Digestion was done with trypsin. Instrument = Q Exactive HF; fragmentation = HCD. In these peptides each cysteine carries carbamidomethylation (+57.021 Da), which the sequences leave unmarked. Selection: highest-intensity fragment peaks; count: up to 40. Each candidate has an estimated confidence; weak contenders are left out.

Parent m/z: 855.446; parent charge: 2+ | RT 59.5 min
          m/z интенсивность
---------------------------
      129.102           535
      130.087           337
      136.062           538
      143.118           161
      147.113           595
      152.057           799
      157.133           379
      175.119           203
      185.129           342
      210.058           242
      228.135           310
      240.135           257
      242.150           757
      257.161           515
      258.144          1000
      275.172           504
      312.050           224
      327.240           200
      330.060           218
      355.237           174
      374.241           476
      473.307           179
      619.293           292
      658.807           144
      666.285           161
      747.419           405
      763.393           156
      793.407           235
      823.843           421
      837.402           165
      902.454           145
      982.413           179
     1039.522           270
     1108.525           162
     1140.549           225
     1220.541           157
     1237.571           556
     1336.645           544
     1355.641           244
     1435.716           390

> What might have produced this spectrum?
#1 ALGLNTTHDNAEVVQK, 99%

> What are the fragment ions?
129.102: y(1)-H2O, 130.087: y(1)-NH3, 147.113: y(1), 157.133: a(2), 185.129: b(2), 228.135: internal LN, 242.150: b(3), 257.161: y(2)-H2O, 258.144: y(2)-NH3, 275.172: y(2), 327.240: a(4), 355.237: b(4), 374.241: y(3), 473.307: y(4), 619.293: b(12)^2, 763.393: y(14)^2, 902.454: y(8), 1039.522: y(9), 1108.525: b(11), 1140.549: y(10), 1220.541: b(12)-NH3, 1237.571: b(12), 1336.645: b(13), 1355.641: y(12), 1435.716: b(14)